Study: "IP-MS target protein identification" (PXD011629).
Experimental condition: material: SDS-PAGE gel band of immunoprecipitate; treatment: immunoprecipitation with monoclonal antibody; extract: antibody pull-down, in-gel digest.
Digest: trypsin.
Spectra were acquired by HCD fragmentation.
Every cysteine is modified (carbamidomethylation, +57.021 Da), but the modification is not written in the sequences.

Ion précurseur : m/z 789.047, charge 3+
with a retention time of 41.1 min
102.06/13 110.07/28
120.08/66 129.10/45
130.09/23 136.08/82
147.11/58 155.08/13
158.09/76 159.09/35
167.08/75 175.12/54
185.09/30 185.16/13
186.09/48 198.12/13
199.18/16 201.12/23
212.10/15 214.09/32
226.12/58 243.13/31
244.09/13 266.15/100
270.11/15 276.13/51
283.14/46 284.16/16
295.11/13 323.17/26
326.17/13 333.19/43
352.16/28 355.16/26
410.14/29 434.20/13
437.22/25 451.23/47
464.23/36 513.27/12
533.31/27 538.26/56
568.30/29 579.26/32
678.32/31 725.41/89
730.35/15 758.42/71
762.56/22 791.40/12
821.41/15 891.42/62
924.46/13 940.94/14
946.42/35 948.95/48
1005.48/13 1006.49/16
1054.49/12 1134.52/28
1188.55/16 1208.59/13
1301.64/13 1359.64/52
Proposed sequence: NAPSVPPQNTPQEAQQVDMWK - 99%
PTMs: none | Calculated monoisotopic mass: 2364.1168 Da | Protein's organism: Homo sapiens | Order not fixed by the main ion series: N1-A2, S4-V5, P6-Q8, N9-T10, P11-Q12, A14-Q16
Identified fragments:
266.15	PSV-H2O internal
158.09	a2
891.42	y15-H2O²⁺
147.11	y1
538.26	PPQNT internal
1359.64	y11
186.09	b2
948.95	y16²⁺
451.23	b5-H2O
283.14	b3
129.10	y1-H2O
333.19	y2
464.23	y3
159.09	immonium W
579.26	y4
678.32	y5
352.16	b4-H2O
1134.52	y9
323.17	PPQ internal
355.16	PQE internal
437.22	PPQN internal
130.09	y1-NH3
284.16	PSV internal
1006.49	b10
102.06	immonium E
1005.48	y8
791.40	b8